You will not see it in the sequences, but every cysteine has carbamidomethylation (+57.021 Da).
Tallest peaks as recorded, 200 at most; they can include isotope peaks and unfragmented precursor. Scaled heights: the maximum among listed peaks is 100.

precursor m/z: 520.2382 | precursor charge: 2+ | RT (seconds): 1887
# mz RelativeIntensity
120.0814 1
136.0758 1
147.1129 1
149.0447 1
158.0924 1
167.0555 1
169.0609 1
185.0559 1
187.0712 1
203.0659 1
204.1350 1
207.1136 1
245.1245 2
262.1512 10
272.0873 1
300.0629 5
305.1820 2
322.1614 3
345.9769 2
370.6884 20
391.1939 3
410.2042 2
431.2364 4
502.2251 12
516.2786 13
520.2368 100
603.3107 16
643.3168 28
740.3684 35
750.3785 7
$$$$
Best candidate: DSSFSPNTGK
ID confidence: 99%
Other possibilities: n/a
Mods: none
Formula: C43H66N12O18
Monoisotopic mass: 1038.4618 Da
Precursor error: +0.0 ppm
Intensity explained: 53%
Backbone bonds with an ion: 7 of 9
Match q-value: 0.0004
Peptide ends: one end was not made by the enzyme
Assignments:
  120.0814 immonium F
  147.1129 y1
  185.0559 b2-H2O
  203.0659 b2
  204.1350 y2
  272.0873 b3-H2O
  305.1820 y3
  410.2042 y8-H2O^2
  516.2786 y5
  520.2368 precursor^2
  603.3107 y6
  750.3785 y7

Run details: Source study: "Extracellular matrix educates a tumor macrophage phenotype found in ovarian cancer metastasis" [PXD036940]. The sample was obtained from Homo sapiens. The study asks whether the tumor extracellular matrix directly educates tumor-associated macrophage phenotypes in ovarian cancer omental metastasis. Patient metastatic tissues were decellularized, and their ECM composition was profiled by ECM-focused proteomics; these profiles were grouped into ECM composition groups and related to disease score and immune cell counts. Monocytes were then cultured on the decellularized tissues. Decellularized tissue sections; ECM enriched, solubilized in 8 M urea, reduced, alkylated, Lys-C and trypsin digested; label-free nanoUPLC-MS/MS (Orbitrap), Mascot search. Experimental condition: clinical group: ovarian cancer metastasis; extract: ECM enrichment, urea solubilization, trypsin digest. Peptides were generated by digestion with trypsin. Note that the instrument was Q Exactive.